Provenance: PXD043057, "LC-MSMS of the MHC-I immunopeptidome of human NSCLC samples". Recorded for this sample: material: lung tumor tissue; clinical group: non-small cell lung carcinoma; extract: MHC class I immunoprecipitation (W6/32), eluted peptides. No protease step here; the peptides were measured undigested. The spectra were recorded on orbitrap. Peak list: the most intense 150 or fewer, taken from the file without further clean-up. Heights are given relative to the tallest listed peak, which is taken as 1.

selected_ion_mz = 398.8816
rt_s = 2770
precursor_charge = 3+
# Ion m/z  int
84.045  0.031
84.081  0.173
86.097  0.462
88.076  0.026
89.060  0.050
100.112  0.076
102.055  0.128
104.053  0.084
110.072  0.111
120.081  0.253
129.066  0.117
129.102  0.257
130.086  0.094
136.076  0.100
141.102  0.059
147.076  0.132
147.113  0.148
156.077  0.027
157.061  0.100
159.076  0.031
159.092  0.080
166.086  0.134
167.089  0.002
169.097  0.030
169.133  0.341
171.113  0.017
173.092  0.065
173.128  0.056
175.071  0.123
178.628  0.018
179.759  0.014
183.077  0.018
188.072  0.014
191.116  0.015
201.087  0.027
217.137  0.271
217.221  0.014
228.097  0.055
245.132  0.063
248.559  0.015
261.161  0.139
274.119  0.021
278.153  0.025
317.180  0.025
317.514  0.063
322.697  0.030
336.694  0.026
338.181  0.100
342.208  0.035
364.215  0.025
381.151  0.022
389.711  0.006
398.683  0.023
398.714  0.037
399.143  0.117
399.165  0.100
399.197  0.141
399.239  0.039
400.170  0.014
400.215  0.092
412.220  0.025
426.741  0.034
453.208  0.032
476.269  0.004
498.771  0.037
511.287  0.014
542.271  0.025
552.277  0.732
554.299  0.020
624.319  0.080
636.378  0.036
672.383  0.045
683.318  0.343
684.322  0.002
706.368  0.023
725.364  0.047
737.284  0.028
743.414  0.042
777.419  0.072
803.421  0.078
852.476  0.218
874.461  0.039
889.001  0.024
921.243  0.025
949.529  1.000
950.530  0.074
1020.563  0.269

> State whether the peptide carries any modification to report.
The answer is no.

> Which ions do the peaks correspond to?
[(147.113, "y_1 +K"), (278.153, "y_2 +M"), (852.476, "y_7"), (426.741, "y_7^2"), (949.529, "y_8 +P"), (317.180, "y_8^3"), (1020.563, "y_9 +A"), (554.299, "y_10^2 +S"), (175.071, "b_2 +SS"), (129.102, "y_1-H2O"), (130.086, "y_1-NH3"), (157.061, "b_2-H2O"), (228.097, "b_3-H2O"), (147.076, "a_2"), (672.383, "int(PTARVF)"), (84.081, "imm. K-NH3"), (104.053, "imm. M"), (120.081, "imm. F"), (950.530, "y_8 isotope")]

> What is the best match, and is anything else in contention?
SSAPTARVFMK [very high, 99%]